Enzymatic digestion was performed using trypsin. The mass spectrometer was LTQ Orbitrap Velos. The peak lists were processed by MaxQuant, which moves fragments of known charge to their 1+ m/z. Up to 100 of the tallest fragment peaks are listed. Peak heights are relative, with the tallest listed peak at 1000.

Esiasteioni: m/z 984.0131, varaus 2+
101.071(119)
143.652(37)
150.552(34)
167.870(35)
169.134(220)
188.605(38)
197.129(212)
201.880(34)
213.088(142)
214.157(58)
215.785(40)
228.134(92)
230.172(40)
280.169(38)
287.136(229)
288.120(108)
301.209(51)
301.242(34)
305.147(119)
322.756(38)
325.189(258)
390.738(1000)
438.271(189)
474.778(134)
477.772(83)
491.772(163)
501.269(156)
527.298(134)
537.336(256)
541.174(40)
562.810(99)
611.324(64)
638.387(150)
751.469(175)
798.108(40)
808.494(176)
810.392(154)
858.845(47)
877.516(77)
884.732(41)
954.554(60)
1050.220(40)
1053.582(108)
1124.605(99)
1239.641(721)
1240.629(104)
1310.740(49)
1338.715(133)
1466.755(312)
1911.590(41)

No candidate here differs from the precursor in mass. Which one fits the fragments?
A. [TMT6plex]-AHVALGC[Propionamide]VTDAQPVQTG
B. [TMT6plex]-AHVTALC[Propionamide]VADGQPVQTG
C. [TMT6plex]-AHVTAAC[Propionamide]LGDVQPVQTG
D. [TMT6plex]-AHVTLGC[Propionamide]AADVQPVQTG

Answer: D ([TMT6plex]-AHVTLGC[Propionamide]AADVQPVQTG).

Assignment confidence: secure
Ions assigned: b10 at 1239.641 | b12 at 1466.755 | internal-VQP at 325.189 | b3 at 537.336 | y3-18 at 287.136 | internal-PV-28 at 169.134 | internal-PV at 197.129 | b2 at 438.271 | b6 at 808.494 | b5 at 751.469 | y5 at 501.269 | b4 at 638.387 | b8(2+) at 527.298 | b11 at 1338.715 | Q immonium at 101.071 | y3 at 305.147 | b8 at 1053.582 | y3-17 at 288.120 | b9(2+) at 562.810 | b9 at 1124.605 | internal-VQ at 228.134 | y6-18 at 611.324 | b1 at 301.209 | tag ion at 230.172